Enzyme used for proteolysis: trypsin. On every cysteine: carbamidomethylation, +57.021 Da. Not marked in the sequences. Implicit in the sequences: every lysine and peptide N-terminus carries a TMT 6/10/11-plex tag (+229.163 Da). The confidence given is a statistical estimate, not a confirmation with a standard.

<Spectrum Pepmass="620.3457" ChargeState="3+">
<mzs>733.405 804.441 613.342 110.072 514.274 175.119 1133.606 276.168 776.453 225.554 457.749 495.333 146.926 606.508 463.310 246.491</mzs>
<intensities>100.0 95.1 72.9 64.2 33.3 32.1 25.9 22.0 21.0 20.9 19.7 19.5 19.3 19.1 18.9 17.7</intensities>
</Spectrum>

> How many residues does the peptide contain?
Residue count: 15.

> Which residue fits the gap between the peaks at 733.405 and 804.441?
The residue matching the gap of 71.036 is alanine (A), residue mass 71.037.

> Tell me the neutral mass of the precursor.
1858.015 Da [(m/z − 1.00728) × 3].

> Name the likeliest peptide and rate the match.
FLEGGALTDIVTHTR (very high)

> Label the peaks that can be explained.
175.119 y1, 276.168 y2, 514.274 y4, 613.342 y5, 733.405 b5, 804.441 b6, 1133.606 b9, 776.453 a6, 110.072 Imm-H

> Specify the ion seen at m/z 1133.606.
Peak m/z 1133.606 -> b9: the first 9 residues (FLEGGALTD), charge 1+.

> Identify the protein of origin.
Serine/threonine-protein kinase PAK 4 (PAK4, O96013), residues 397 to 411 (not unique: other genes encoding it, 1).

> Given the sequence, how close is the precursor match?
Computed m/z 620.3457, giving +0.1 ppm error.